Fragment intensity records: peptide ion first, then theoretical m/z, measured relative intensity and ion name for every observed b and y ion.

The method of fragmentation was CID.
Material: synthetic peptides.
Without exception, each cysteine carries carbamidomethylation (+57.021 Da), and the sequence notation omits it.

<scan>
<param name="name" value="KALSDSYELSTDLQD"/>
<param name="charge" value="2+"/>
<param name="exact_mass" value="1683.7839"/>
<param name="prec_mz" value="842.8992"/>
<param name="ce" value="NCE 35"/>
<mz_values>262.103 313.223 375.187 383.193 400.255 490.214 504.256 515.282 547.772 591.262 598.296 602.314 655.809 678.294 712.351 765.378 776.380 791.378 894.420 920.421 1007.504 1083.484 1094.536 1170.516 1195.584 1285.543 1310.611 1372.575 1423.695 1485.659 1556.696</mz_values>
<intensity_values>75 19 43 6 23 41 8 68 17 93 4 50 235 424 214 201 654 282 382 122 999 42 263 63 172 19 199 42 406 19 1</intensity_values>
<label>"y2" "b3" "y3" "b7^2" "b4" "y4" "b9^2" "b5" "b10^2" "y5" "b11^2" "b6" "b12^2" "y6" "b13^2" "b7" "b14^2" "y7" "b8" "y8" "b9" "y9" "b10" "y10" "b11" "y11" "b12" "y12" "b13" "y13" "y14"</label>
</scan>

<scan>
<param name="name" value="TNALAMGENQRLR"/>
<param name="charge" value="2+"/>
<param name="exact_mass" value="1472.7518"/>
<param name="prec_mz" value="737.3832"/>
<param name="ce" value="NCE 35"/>
<mz_values>216.098 287.135 288.203 400.219 408.228 436.738 444.304 471.256 502.259 537.777 572.363 593.785 594.319 602.297 629.838 650.327 659.318 686.406 686.859 788.361 815.448 872.470 902.404 1003.510 1030.462 1074.547 1186.563 1187.631 1258.668 1299.647</mz_values>
<intensity_values>234 672 206 168 105 134 91 205 152 209 113 30 185 106 584 30 70 999 999 90 61 349 27 330 36 283 398 197 25 662</intensity_values>
<label>"b2" "b3" "y2" "b4" "y6^2" "y7^2" "y3" "b5" "y8^2" "y9^2" "y4" "b11^2" "y10^2" "b6" "y11^2" "b12^2" "b7" "y5" "y12^2" "b8" "y6" "y7" "b9" "y8" "b10" "y9" "b11" "y10" "y11" "b12"</label>
</scan>

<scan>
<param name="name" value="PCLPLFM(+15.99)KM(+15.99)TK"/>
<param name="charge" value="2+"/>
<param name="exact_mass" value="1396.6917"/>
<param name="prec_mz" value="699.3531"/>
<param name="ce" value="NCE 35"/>
<mz_values>248.160 258.091 371.175 395.196 409.201 465.743 468.228 502.259 514.269 523.291 570.811 575.776 581.312 626.300 650.827 670.326 728.380 817.395 875.415 930.479 1003.510 1027.531 1140.616 1150.546 1251.593 1300.646</mz_values>
<intensity_values>23 354 374 26 12 13 37 13 49 67 125 39 102 152 198 194 68 130 69 32 58 999 224 19 36 12</intensity_values>
<label>"y2" "b2" "b3" "y3" "y6^2" "y7^2" "b4" "b8^2" "y8^2" "y4" "y9^2" "b9^2" "b5" "b10^2" "y10^2" "y5" "b6" "y6" "b7" "y7" "b8" "y8" "y9" "b9" "b10" "y10"</label>
</scan>

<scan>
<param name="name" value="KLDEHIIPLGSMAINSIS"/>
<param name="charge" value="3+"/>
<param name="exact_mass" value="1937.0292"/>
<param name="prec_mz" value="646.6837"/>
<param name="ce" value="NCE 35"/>
<mz_values>219.134 242.186 306.166 312.161 357.213 368.703 420.209 425.245 473.771 486.256 530.313 533.293 558.824 602.340 604.330 623.315 667.860 703.379 726.898 735.371 736.399 759.921 791.419 816.943 822.403 848.932 849.483 860.459 879.424 905.474 917.001 946.536 992.508 1059.620 1089.561 1116.641 1202.645 1203.673</mz_values>
<intensity_values>13 5 3 7 3 21 22 107 3 3 62 12 17 333 21 22 44 92 5 7 22 206 5 151 69 10 103 999 21 31 482 1 1 2 38 1 2 3</intensity_values>
<label>"y2" "b2" "y3" "b5^2" "b3" "b6^2" "y4" "b7^2" "b8^2" "b4" "b9^2" "y5" "b10^2" "b11^2" "y6" "b5" "b12^2" "b13^2" "y14^2" "y7" "b6" "b14^2" "y15^2" "b15^2" "y8" "y16^2" "b7" "b16^2" "y9" "y17^2" "b17^2" "b8" "y10" "b9" "y11" "b10" "y12" "b11"</label>
</scan>

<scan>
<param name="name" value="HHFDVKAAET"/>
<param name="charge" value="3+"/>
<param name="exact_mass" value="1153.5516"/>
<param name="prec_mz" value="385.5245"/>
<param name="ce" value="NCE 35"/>
<mz_values>120.066 138.066 211.600 260.142 269.114 275.125 309.676 318.648 320.145 367.190 382.696 391.182 418.214 422.194 440.724 453.733 509.254 518.254 537.220 618.346 636.289 733.373 764.384 835.421 880.441 906.458</mz_values>
<intensity_values>97 4 13 1 127 82 12 32 115 83 1 2 21 15 20 59 117 999 241 21 116 5 3 1 1 1</intensity_values>
<label>"y1" "b2^2" "b3^2" "y5^2" "b4^2" "b2" "y6^2" "b5^2" "y3" "y7^2" "b6^2" "y4" "b7^2" "b3" "y8^2" "b8^2" "y9^2" "b9^2" "b4" "y6" "b5" "y7" "b6" "b7" "y8" "b8"</label>
</scan>

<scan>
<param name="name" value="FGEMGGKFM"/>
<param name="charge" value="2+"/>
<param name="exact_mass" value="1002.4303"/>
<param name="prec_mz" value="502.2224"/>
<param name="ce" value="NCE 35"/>
<mz_values>150.058 205.097 270.136 297.127 334.140 354.163 400.177 425.222 427.697 428.688 465.180 482.243 522.202 539.265 579.223 670.305 707.318 799.348 854.387 856.369</mz_values>
<intensity_values>51 258 77 201 468 4 45 67 41 38 324 210 56 999 35 624 229 148 221 123</intensity_values>
<label>"y1" "b2" "y5^2" "y2" "b3" "b7^2" "y7^2" "y3" "b8^2" "y8^2" "b4" "y4" "b5" "y5" "b6" "y6" "b7" "y7" "b8" "y8"</label>
</scan>

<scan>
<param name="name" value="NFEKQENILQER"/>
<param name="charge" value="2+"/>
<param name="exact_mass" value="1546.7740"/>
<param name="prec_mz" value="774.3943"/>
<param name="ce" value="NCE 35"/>
<mz_values>262.119 304.162 388.682 391.161 432.220 445.704 451.241 502.246 515.270 519.256 545.304 579.317 622.817 643.839 647.315 658.388 687.338 717.373 776.357 890.400 901.474 1003.484 1029.532 1116.568 1157.627 1244.627 1286.670 1373.670</mz_values>
<intensity_values>65 76 2 178 197 1 4 27 10 27 340 339 4 274 136 108 7 187 1 28 513 89 999 86 287 51 127 56</intensity_values>
<label>"b2" "y2" "b6^2" "b3" "y3" "b7^2" "y7^2" "b8^2" "y8^2" "b4" "y4" "y9^2" "b10^2" "y10^2" "b5" "y5" "b11^2" "y11^2" "b6" "b7" "y7" "b8" "y8" "b9" "y9" "b10" "y10" "b11"</label>
</scan>

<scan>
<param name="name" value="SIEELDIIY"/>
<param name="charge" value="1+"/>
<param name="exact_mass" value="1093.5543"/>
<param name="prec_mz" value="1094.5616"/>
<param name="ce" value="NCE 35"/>
<mz_values>330.166 408.249 459.209 523.276 572.293 636.360 687.320 765.403 800.404 894.445 913.488</mz_values>
<intensity_values>6 10 33 14 69 23 303 40 964 43 999</intensity_values>
<label>"b3" "y3" "b4" "y4" "b5" "y5" "b6" "y6" "b7" "y7" "b8"</label>
</scan>

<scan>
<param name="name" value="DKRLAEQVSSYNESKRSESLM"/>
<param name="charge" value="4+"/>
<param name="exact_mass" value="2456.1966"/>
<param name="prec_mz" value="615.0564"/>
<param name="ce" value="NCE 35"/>
<mz_values>244.129 257.161 263.142 281.156 284.153 292.679 313.164 314.179 343.189 350.174 356.178 357.201 372.200 400.230 421.230 426.554 448.547 469.242 470.764 479.217 507.583 513.314 514.280 536.594 557.796 566.249 582.277 584.352 625.291 631.326 639.328 660.336 672.317 686.665 696.349 703.350 713.394 715.833 722.350 732.361 759.349 760.871 770.056 781.397 804.387 808.883 841.453 850.445 868.434 872.912 937.433 937.477 940.521 946.485 990.001 1027.553 1054.522 1066.520 1114.585 1171.592 1180.563 1277.648 1430.658 1517.690 1520.734</mz_values>
<intensity_values>7 2 11 6 3 10 4 6 14 5 7 30 6 24 52 10 49 114 173 4 34 20 51 18 84 91 148 58 30 17 48 11 75 12 94 68 66 192 52 82 999 357 197 19 28 380 52 19 7 73 43 43 24 5 2 4 6 6 5 1 3 2 1 1 1</intensity_values>
<label>"b2" "b4^2" "y2" "b7^3" "y7^3" "b5^2" "y8^3" "b8^3" "b9^3" "y3" "y9^3" "b6^2" "b10^3" "b3" "b7^2" "b11^3" "y11^3" "y8^2" "b8^2" "y4" "b13^3" "b4" "b9^2" "b14^3" "b10^2" "y5" "y15^3" "b5" "y16^3" "b16^3" "b11^2" "b17^3" "y11^2" "y18^3" "b12^2" "b18^3" "b6" "y12^2" "y6" "b19^3" "y13^2" "b13^2" "b20^3" "y20^3" "b14^2" "y14^2" "b7" "y7" "b15^2" "y15^2" "y16^2" "y8" "b8" "b16^2" "b17^2" "b9" "b18^2" "y9" "b10" "y20^2" "y10" "b11" "y12" "y13" "b13"</label>
</scan>

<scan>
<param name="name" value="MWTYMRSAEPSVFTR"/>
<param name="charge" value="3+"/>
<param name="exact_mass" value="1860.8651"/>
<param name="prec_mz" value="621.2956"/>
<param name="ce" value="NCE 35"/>
<mz_values>175.119 276.167 305.171 318.127 353.698 418.219 419.175 423.235 435.193 478.710 497.254 514.228 522.303 575.304 578.749 582.238 609.336 627.276 640.824 670.792 706.388 713.279 720.326 722.356 772.880 793.860 835.431 844.384 865.920 869.380 906.468 956.412 993.500 1027.449 1149.601 1156.491 1253.544</mz_values>
<intensity_values>3 12 1 191 284 14 47 54 14 9 9 52 45 49 270 24 153 2 79 16 271 31 16 154 999 38 60 12 221 8 8 5 15 26 1 78 2</intensity_values>
<label>"y1" "y2" "y5^2" "b2" "y6^2" "y7^2" "b3" "y3" "b6^2" "b7^2" "y9^2" "b8^2" "y4" "y10^2" "b9^2" "b4" "y5" "b10^2" "y11^2" "b11^2" "y6" "b5" "b12^2" "y12^2" "y13^2" "b13^2" "y7" "b14^2" "y14^2" "b6" "y8" "b7" "y9" "b8" "y10" "b9" "b10"</label>
</scan>

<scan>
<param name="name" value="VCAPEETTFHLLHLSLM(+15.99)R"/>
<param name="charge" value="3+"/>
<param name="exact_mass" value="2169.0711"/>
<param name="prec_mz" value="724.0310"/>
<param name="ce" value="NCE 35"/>
<mz_values>218.123 260.106 318.181 322.154 331.143 386.710 428.196 435.238 443.252 499.794 522.270 557.239 568.324 586.756 635.354 641.858 643.298 686.281 692.382 699.840 742.906 768.369 772.413 787.329 807.427 824.911 868.427 871.948 885.497 920.475 924.969 955.993 998.487 998.582 1036.009 1135.641 1172.504 1282.709 1285.588 1383.757 1398.672 1484.804 1613.847</mz_values>
<intensity_values>1 47 1 1 54 5 2 2 2 3 9 4 6 3 10 8 4 6 27 4 24 10 15 1 41 13 3 26 9 543 9 999 7 7 70 4 2 2 1 1 1 1 1</intensity_values>
<label>"y3^2" "b2" "y5^2" "y2" "b3" "y6^2" "b4" "y3" "y7^2" "y8^2" "y4" "b5" "y9^2" "b10^2" "y5" "y10^2" "b11^2" "b6" "y11^2" "b12^2" "y12^2" "b13^2" "y6" "b7" "y13^2" "b14^2" "b15^2" "y14^2" "y7" "y15^2" "b16^2" "y16^2" "b17^2" "y8" "y17^2" "y9" "b10" "y10" "b11" "y11" "b12" "y12" "y13"</label>
</scan>